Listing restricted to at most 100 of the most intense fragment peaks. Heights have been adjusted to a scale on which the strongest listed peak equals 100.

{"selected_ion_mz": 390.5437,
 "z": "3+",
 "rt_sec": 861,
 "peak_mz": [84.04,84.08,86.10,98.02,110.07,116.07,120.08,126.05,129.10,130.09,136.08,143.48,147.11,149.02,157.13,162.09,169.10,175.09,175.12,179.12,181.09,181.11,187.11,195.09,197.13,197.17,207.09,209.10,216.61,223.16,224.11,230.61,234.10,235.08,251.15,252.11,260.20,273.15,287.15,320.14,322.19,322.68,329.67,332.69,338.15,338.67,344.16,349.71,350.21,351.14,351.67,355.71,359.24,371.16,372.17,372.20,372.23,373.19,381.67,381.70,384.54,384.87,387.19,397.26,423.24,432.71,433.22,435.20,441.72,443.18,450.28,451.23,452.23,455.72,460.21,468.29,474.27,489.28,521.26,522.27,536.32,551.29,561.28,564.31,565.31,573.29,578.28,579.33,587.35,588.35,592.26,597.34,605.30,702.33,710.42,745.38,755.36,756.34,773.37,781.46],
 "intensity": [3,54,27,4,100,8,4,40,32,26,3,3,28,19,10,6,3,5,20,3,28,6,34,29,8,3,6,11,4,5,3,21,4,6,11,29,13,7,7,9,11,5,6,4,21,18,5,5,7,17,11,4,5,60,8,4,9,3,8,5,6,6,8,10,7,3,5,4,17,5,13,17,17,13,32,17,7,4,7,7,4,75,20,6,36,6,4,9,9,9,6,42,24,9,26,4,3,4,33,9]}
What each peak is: [(110.07, "Imm-H"), (371.16, "b3-H2O"), (84.08, "Imm-K-NH3"), (597.34, "y5"), (773.37, "b7"), (460.21, "b4"), (129.10, "y1-H2O"), (252.11, "b2"), (195.09, "b3(2+)"), (147.11, "y1"), (86.10, "Imm-L/I"), (710.42, "y6"), (130.09, "y1-NH3"), (230.61, "b4(2+)"), (338.15, "internal-EAH"), (468.29, "y4"), (451.23, "internal-HALE"), (260.20, "y2"), (455.72, "b8(2+)"), (450.28, "y4-H2O"), (209.10, "internal-HA"), (351.67, "b6(2+)"), (322.19, "internal-HAL"), (251.15, "internal-HL"), (397.26, "y3"), (579.33, "y5-H2O"), (781.46, "y7"), (320.14, "internal-EAH-H2O"), (702.33, "b6"), (387.19, "b7(2+)"), (287.15, "b5(2+)"), (384.87, "parent-NH3(3+)"), (573.29, "b5"), (181.11, "internal-HA-CO"), (384.54, "parent-H2O(3+)"), (235.08, "b2-NH3"), (223.16, "internal-HL-CO"), (443.18, "b4-NH3"), (745.38, "a7"), (756.34, "b7-NH3"), (234.10, "b2-H2O"), (355.71, "y6(2+)"), (224.11, "a2"), (84.04, "Imm-E-H2O"), (755.36, "b7-H2O")]
Call: HNHALEAHLK
Reliability: 0.99
Mods: none; Calculated mass: 1168.6101 Da; Precursor mass error: -0.7 ppm; Explained intensity: 57%; Bond coverage: 8 of 9; Source protein: Chromosome condensation protein dpy-27 (dpy-27, P48996); Location: 797-806; Organism: Caenorhabditis elegans; Observed mass: 1168.609 Da

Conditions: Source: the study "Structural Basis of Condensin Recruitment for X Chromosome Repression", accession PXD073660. Organism: Caenorhabditis elegans. Experimental condition: treatment: BS3 cross-linking; dose: 0.5 mM BS3; extract: in-gel trypsin digest of cross-linked bands. enzyme=trypsin. The spectra were recorded on Orbitrap Ascend.